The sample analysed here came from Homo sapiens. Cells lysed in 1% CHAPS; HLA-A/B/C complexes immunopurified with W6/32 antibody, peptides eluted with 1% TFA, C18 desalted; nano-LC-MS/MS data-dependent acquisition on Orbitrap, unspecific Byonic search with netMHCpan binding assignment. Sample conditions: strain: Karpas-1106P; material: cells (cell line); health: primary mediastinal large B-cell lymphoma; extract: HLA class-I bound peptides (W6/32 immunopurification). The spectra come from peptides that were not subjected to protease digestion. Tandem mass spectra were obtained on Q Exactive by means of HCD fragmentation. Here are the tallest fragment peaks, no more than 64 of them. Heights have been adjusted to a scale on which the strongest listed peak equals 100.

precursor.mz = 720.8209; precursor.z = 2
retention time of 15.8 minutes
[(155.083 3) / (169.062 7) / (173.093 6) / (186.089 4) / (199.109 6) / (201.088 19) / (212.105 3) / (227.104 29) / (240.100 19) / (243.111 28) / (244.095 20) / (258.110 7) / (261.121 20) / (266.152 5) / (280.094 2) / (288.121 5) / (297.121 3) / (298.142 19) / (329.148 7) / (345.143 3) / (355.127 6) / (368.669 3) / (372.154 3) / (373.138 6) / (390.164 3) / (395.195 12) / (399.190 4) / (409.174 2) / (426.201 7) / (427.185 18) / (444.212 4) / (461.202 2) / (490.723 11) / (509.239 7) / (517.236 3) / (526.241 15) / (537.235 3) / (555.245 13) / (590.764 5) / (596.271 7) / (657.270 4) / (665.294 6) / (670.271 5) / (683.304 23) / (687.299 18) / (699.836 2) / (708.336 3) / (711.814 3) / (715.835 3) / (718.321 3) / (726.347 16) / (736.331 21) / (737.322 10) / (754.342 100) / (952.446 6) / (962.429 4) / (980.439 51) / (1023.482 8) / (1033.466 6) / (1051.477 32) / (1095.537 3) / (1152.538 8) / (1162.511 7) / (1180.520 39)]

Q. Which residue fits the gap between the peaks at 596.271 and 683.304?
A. Peak-to-peak difference 87.033; matches serine (S), residue mass 87.032.

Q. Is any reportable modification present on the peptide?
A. Modifications to report: none.

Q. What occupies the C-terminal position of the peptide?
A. Glycine, G.

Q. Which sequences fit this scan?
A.
* PPAENSSAPEAEQGG, probability 99%

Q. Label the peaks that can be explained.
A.
internal-AE-CO	173.093
internal-QG	186.089
internal-PE-CO	199.109
internal-AE	201.088
internal-PE	227.104
internal-EQ-H2O	240.100
y3-H2O	243.111
y3-NH3	244.095
internal-EQ	258.110
y3	261.121
b3	266.152
internal-PAE	298.142
internal-AEQ	329.148
y4-H2O	372.154
y4-NH3	373.138
y4	390.164
b4	395.195
internal-PEAE	427.185
y5	461.202
b5	509.239
internal-PEAEQ	555.245
b6	596.271
b7-H2O	665.294
y7-NH3	670.271
b7	683.304
y7	687.299
parent-H2O++	711.814
a8	726.347
b8-H2O	736.331
b8-NH3	737.322
b8	754.342
a10	952.446
b10-H2O	962.429
b10	980.439
a11	1023.482
b11-H2O	1033.466
b11	1051.477
b12-H2O	1162.511
b12	1180.520

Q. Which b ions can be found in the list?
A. b3, b4, b5, b6, b7, b8, b10, b11 and b12.

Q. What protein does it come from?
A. Y-box-binding protein 1 (YBX1, P67809), residues 308 to 322.